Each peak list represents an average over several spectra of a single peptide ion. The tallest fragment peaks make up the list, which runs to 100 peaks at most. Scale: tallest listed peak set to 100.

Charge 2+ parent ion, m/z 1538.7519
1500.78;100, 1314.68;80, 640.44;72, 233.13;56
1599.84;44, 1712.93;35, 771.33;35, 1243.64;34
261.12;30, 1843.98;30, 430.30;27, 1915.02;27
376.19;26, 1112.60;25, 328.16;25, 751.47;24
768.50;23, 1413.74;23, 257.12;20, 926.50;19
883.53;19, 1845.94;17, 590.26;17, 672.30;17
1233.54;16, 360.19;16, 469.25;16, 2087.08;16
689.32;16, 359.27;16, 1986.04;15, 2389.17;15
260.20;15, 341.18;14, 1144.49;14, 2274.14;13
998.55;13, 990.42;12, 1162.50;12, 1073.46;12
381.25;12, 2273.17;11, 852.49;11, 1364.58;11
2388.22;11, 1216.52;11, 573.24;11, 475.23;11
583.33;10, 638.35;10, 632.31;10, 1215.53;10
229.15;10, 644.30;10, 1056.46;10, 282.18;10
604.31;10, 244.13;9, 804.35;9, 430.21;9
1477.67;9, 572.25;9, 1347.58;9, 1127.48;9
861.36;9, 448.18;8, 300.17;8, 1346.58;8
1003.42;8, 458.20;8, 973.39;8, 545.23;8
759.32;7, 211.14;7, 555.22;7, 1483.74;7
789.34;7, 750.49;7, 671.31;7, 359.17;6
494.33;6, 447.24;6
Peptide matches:
- AANAFDVDGETAAMLVSVAMNDDQPIAVLK, 99%
Molecular formula: C132H214N34O46S2
Protein match: Multiphosphoryl transfer protein (fruB, P69811)
Taxon: Escherichia coli
Ions assigned: 211.14 is internal PI; 244.13 is internal TAA; 257.12 is b(3); 260.20 is y(2); 282.18 is internal PIA; 300.17 is a(4); 328.16 is b(4); 359.27 is y(3); 381.25 is internal PIAV; 430.30 is y(4); 447.24 is a(5); 448.18 is internal NAFD; 458.20 is b(5)-NH3; 475.23 is b(5); 494.33 is internal PIAVL; 572.25 is b(6)-H2O; 573.24 is b(6)-NH3; 590.26 is b(6); 640.44 is y(6); 671.31 is b(7)-H2O; 672.30 is b(7)-NH3; 689.32 is b(7); 751.47 is y(7)-NH3; 768.50 is y(7); 804.35 is b(8); 883.53 is y(8); 973.39 is b(10)-NH3; 990.42 is b(10); 998.55 is y(9); 1073.46 is b(11)-H2O; 1112.60 is y(10); 1144.49 is b(12)-H2O; 1162.50 is b(12); 1215.53 is b(13)-H2O; 1216.52 is b(13)-NH3; 1233.54 is b(13); 1243.64 is y(11); 1314.68 is y(12); 1346.58 is b(14)-H2O; 1347.58 is b(14)-H2O 13C; 1364.58 is b(14); 1413.74 is y(13); 1477.67 is b(15); 1483.74 is y(14)-NH3; 1500.78 is y(14); 1599.84 is y(15); 1712.93 is y(16); 1843.98 is y(17); 1915.02 is y(18); 1986.04 is y(19); 2087.08 is y(20); 2273.17 is y(22); 2274.14 is y(22) 13C

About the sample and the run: Taxon: Escherichia coli. How were the ions fragmented? By HCD.